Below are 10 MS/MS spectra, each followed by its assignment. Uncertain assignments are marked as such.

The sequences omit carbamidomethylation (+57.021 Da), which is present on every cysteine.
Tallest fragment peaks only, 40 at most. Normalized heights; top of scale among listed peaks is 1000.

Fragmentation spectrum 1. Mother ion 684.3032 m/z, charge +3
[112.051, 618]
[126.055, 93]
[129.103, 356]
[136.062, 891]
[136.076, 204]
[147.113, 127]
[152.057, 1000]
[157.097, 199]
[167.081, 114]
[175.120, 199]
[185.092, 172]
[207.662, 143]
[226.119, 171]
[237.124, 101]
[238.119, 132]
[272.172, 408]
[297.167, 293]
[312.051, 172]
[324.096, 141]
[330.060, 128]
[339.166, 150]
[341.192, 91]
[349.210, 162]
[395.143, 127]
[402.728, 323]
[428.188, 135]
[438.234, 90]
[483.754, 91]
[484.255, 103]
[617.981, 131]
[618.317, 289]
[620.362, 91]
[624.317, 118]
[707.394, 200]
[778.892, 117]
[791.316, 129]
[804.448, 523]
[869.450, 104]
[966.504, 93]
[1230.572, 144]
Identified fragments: none made
ID: none found

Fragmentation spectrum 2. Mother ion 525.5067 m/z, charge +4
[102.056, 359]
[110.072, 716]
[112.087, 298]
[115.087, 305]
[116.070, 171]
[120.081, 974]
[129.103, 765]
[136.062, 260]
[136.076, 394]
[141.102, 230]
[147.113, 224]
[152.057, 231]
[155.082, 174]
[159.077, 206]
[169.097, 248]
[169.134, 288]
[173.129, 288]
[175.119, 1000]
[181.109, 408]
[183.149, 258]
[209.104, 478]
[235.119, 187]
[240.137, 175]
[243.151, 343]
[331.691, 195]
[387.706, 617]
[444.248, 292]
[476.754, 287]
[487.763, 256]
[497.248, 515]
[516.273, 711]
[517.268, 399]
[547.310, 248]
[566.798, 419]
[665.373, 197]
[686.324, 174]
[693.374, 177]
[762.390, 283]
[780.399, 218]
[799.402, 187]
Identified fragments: none made
ID: unassigned

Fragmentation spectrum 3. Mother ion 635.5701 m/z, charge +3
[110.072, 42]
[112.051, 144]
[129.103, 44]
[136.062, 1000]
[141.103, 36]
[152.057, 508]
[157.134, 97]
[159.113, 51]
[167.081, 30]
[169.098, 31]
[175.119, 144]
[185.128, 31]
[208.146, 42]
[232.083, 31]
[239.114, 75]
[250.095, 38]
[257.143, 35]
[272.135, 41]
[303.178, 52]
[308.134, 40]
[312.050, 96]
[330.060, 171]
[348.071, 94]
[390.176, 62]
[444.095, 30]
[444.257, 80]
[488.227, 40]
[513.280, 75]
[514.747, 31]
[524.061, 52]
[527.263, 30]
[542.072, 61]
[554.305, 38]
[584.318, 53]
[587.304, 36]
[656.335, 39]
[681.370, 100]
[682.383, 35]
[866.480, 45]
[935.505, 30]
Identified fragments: none made
ID: no reliable match

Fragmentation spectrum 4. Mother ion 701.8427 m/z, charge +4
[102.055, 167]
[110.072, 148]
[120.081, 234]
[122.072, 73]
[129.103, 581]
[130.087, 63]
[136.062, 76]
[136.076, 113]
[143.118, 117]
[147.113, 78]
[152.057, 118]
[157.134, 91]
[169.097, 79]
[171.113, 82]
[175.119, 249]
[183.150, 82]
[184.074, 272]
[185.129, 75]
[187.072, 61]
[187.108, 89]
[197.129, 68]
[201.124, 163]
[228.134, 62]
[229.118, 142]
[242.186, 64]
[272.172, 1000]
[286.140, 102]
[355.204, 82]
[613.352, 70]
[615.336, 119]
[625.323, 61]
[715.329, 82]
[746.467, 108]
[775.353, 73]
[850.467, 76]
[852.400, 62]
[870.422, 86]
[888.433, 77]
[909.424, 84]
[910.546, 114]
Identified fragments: none made
ID: no peptide assigned

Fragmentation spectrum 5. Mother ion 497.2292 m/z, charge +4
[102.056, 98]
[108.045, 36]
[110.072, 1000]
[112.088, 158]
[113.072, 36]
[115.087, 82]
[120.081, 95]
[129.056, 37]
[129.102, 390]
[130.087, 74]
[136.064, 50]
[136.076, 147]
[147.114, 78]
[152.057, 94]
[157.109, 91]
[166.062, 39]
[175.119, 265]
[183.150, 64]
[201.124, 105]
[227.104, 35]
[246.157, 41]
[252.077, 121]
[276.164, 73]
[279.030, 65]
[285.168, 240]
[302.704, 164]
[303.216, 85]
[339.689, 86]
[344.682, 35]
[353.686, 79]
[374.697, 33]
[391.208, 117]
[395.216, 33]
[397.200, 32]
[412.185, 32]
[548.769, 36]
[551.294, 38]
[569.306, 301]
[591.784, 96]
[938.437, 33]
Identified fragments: none made
ID: unknown

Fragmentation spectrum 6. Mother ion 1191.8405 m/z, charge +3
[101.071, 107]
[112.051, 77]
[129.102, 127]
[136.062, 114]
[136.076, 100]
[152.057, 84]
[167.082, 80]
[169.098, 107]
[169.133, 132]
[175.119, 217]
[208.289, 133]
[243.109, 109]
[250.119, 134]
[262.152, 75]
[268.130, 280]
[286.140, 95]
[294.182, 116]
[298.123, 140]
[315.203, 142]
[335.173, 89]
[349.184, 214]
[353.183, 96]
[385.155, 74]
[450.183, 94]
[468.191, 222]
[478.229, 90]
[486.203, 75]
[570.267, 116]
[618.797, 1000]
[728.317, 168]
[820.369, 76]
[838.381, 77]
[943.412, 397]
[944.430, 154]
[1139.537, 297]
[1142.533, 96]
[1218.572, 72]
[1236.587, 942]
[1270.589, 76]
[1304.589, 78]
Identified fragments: none made
ID: unknown

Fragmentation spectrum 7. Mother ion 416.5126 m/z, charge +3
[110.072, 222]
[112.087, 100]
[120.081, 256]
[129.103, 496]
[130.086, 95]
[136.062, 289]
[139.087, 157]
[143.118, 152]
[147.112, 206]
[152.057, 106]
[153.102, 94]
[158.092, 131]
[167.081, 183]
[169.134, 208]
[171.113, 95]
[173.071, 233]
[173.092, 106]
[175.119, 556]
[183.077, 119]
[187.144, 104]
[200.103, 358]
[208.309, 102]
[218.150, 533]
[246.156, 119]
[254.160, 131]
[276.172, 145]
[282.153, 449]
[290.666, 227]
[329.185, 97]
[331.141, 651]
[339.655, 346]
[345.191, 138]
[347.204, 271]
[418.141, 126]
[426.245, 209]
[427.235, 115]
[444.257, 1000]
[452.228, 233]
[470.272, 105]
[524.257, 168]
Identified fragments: y1 at 175.119, y2 at 246.156, y3 at 347.204, y4 at 444.257, b2 at 276.172, y1-NH3 at 158.092, y4-H2O at 426.245, y4-NH3 at 427.235, b3-H3PO4 at 345.191, Imm-R-NH3 at 112.087, Imm-F at 120.081
ID: KFS[Phospho]PS[Phospho]PPTAR
Confidence: almost certain
Competing matches: none
Calculated mass: 1246.5149 Da | Bonds covered: 5 of 9 | Residues whose order the peaks leave open: K1-F2, S3-P6

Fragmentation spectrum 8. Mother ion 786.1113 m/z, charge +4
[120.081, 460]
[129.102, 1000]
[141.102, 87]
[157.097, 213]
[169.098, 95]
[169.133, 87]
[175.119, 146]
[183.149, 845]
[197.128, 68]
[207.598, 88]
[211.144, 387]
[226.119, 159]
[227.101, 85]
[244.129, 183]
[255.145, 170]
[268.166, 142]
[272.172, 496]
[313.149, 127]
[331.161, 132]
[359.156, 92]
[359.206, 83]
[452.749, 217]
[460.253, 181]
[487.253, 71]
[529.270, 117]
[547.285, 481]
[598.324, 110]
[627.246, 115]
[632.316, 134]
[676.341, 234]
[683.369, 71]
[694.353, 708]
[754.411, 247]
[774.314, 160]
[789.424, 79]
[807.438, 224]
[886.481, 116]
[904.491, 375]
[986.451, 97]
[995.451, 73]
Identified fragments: y1 at 175.119, y2 at 272.172, y3 at 359.206, y4 at 460.253, y5 at 547.285, y6 at 694.353, y7 at 807.438, y8 at 904.491, y8++ at 452.749, b2 at 157.097, b3 at 244.129, b4 at 359.156, b5 at 487.253, b7 at 683.369, b8 at 754.411, y2-NH3 at 255.145, y5-H2O at 529.270, y6-H2O at 676.341, y7-H2O at 789.424, y8-H2O at 886.481, b3-H2O at 226.119, b19-H3PO4++ at 986.451, a2 at 129.102, a4 at 331.161, int AP-CO at 141.102, int AP at 169.098, int PV-CO at 169.133, int PL-CO at 183.149, int PV at 197.128, int PL at 211.144, int PE at 227.101, int PVA at 268.166, Imm-F at 120.081
ID: GVSDKPVAPEEMS[Phospho]PHPDDTPAPLFSTSPR
Confidence: more likely than not
Competing matches: GVSDKPVAPEEMSPHPDDT[Phospho]PAPLFSTSPR - less likely
Too few site-determining ions to place the modification firmly.

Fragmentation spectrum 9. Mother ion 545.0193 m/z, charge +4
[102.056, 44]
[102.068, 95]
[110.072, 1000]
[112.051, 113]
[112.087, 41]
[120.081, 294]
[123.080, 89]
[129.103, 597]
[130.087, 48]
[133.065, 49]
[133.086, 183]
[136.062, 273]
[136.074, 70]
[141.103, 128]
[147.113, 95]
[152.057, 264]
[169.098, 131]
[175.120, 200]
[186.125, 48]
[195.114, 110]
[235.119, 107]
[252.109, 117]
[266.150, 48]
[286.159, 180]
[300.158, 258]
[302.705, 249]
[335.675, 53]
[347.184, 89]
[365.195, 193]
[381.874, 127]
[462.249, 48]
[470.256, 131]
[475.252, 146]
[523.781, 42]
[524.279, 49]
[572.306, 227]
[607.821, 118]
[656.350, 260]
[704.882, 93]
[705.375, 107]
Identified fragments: none made
ID: no confident match

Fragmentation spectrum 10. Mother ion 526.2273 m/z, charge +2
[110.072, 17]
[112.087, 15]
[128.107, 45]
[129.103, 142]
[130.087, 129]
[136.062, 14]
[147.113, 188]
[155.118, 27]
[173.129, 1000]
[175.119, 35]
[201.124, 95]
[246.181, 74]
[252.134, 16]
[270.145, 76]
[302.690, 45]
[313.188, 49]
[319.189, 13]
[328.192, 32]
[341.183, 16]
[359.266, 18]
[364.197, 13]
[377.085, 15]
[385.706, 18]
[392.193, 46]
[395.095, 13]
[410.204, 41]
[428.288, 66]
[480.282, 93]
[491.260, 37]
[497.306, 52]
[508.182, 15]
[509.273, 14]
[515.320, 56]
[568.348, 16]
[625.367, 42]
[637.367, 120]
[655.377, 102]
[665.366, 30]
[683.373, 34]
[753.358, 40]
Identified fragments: y1 at 147.113, y2 at 246.181, y3 at 359.266, b2 at 201.124, y1-H2O at 129.103, y1-NH3 at 130.087, y4-H3PO4 at 428.288, y5-H3PO4 at 515.320, y7-H3PO4 at 753.358, b3-H3PO4 at 270.145, b4-H3PO4 at 341.183, b5-H2O at 508.182, a2 at 173.129
ID: SLS[Phospho]ASS[Phospho]LVK
Confidence: about even
Competing matches: SLS[Phospho]AS[Phospho]SLVK - less likely
Too few site-determining ions to place the modification firmly.

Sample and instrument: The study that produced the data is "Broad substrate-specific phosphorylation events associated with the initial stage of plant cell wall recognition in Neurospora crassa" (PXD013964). Sample from Neurospora crassa. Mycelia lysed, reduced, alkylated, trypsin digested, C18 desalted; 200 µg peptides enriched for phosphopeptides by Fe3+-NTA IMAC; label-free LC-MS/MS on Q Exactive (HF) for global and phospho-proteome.